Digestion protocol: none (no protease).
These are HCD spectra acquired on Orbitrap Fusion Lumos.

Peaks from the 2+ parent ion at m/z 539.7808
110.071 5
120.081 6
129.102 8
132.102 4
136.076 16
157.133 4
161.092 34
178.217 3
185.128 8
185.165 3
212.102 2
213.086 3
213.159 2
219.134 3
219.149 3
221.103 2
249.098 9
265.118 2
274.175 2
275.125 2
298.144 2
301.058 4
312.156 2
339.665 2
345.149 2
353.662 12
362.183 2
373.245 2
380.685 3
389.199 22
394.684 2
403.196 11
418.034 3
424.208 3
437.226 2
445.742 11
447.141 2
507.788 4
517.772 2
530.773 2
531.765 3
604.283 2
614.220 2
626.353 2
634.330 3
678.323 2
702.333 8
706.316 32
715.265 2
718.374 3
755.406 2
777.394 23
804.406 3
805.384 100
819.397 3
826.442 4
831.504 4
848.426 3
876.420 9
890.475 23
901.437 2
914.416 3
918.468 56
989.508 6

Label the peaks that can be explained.
- 161.092: y2
- 274.175: y3
- 373.245: y4
- 706.316: b5
- 353.662: b5 2+
- 805.384: b6
- 403.196: b6 2+
- 918.468: b7
- 989.508: b8
- 345.149: b5-NH3 2+
- 394.684: b6-NH3 2+
- 901.437: b7-NH3
- 265.118: a2
- 678.323: a5
- 777.394: a6
- 890.475: a7
- 530.773: parent-H2O 2+
- 157.133: internal-IA-CO
- 185.128: internal-IA
- 185.165: internal-VI-CO
- 213.159: internal-VI
- 136.076: Imm-Y

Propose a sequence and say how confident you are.
YEREQVIAA
Confidence in the match: 99%